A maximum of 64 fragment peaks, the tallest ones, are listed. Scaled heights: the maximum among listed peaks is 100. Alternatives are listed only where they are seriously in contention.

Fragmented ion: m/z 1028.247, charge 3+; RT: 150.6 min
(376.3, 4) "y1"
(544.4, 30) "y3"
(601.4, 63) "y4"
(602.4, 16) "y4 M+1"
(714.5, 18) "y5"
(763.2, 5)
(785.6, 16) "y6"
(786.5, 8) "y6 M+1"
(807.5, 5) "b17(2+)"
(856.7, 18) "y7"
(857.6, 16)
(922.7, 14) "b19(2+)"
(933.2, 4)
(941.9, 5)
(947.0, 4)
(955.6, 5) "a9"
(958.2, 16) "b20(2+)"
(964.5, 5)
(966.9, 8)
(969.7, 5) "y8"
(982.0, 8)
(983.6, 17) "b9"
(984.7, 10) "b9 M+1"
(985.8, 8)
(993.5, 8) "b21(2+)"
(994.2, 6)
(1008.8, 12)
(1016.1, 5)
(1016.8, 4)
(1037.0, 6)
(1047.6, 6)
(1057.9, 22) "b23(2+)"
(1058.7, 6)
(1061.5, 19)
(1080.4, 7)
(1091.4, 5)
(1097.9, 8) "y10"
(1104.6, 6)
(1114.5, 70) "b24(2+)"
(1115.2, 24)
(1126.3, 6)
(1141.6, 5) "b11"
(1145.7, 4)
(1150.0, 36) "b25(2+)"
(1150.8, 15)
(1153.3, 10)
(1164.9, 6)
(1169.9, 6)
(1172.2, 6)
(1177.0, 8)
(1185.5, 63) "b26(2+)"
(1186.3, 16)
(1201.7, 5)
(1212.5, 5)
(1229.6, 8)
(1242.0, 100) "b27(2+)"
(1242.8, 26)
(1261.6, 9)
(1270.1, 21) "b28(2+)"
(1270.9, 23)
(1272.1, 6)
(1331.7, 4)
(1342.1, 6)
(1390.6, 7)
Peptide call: (tmt)-AAEAVAAAVGTGATTAAVMAAAGIAAIGPAK(tmt) (prob. 0.90)
Modified residues: a TMT 6/10/11-plex tag on the N-terminus and a TMT 6/10/11-plex tag on K31 | Elemental formula: C129[13C]8H234N34[15N]2O41S | Calculated monoisotopic mass: 3081.7262 Da | Matched intensity: 63% | Backbone bonds with an ion: 13 of 30 | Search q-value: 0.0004 | From protein: Microtubule-associated protein 1B (MAP1B, P46821) | Location: 791-821 | Species: Homo sapiens | Precursor neutral mass: 3081.719 Da | Residues the ladder does not order: A1-V9, G10-T11, G12-A17, V18-M19, A22-G23, P29-A30

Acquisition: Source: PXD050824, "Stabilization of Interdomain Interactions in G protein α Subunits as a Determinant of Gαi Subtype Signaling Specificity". The sample was sourced from Homo sapiens. Proteolytic enzyme: trypsin. Acquired on Orbitrap Fusion with CID. Expect fragment mass errors of up to 0.5 m/z.